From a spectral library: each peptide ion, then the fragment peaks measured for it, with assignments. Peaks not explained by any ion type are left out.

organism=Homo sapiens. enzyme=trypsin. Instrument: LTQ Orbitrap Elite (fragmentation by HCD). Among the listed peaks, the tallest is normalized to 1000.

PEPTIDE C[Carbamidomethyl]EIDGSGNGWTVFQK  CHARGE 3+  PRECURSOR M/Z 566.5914
[120.081, 372] [immonium F],
[129.102, 213] [y1-H2O],
[130.086, 155] [y1-NH3],
[133.043, 173] [a1],
[147.112, 298] [y1],
[159.091, 993] [immonium W],
[257.161, 149] [y2-H2O],
[258.144, 274] [y2-NH3],
[262.086, 399] [a2],
[275.171, 168] [y2],
[290.080, 761] [b2],
[387.200, 185] [internal WTV],
[403.163, 182] [b3],
[422.241, 675] [y3],
[518.188, 150] [b4],
[521.305, 325] [y4],
[622.356, 1000] [y5],
[719.274, 161] [b7],
[808.441, 155] [y6]
Confidence: secure

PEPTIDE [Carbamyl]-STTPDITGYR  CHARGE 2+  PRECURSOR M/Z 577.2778
[131.045, 33] [b1],
[136.076, 351] [immonium Y],
[175.121, 85] [y1],
[185.092, 84] [internal PD-CO],
[213.087, 118] [internal PD],
[214.082, 151] [b2-H2O],
[315.130, 150] [b3-H2O],
[395.204, 81] [y3],
[411.211, 225] [y7++],
[452.731, 61] [y8-H2O++],
[496.251, 191] [y4],
[609.335, 333] [y5],
[724.362, 197] [y6],
[804.390, 39] [y7-NH3],
[821.414, 1000] [y7],
[922.467, 68] [y8]
Confidence: probable

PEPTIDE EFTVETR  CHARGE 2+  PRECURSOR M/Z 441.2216
[120.081, 554] [immonium F],
[158.093, 66] [y1-NH3],
[173.128, 266] [internal TV-CO],
[175.119, 218] [y1],
[183.112, 32] [internal TV-H2O],
[201.123, 80] [internal TV],
[249.123, 495] [a2],
[259.107, 128] [b2-H2O],
[259.140, 59] [y2-NH3],
[276.167, 552] [y2],
[277.117, 61] [b2],
[360.156, 135] [b3-H2O],
[387.197, 166] [y3-H2O],
[388.185, 42] [y3-NH3],
[405.209, 883] [y3],
[504.277, 612] [y4],
[587.317, 44] [y5-H2O],
[605.324, 1000] [y5],
[752.395, 49] [y6]
Confidence: secure

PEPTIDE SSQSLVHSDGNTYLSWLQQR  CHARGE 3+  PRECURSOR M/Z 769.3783
[136.076, 678] [immonium Y],
[159.091, 233] [immonium W],
[175.118, 119] [y1],
[201.123, 64] [internal SL],
[246.123, 53] [internal SW-CO],
[274.117, 58] [internal SW],
[286.151, 52] [y2-NH3],
[303.177, 87] [y2],
[431.238, 252] [y3],
[503.245, 50] [b5],
[544.321, 452] [y4],
[598.271, 101] [b12-H2O++],
[607.274, 130] [b12++],
[730.400, 420] [y5],
[739.371, 71] [b7],
[800.411, 53] [y6-NH3],
[817.430, 1000] [y6],
[930.512, 544] [y7],
[998.449, 67] [b10],
[1093.576, 170] [y8],
[1112.494, 116] [b11],
[1194.623, 49] [y9],
[1195.540, 150] [b12-H2O],
[1213.534, 149] [b12],
[1376.614, 63] [b13]
Confidence: secure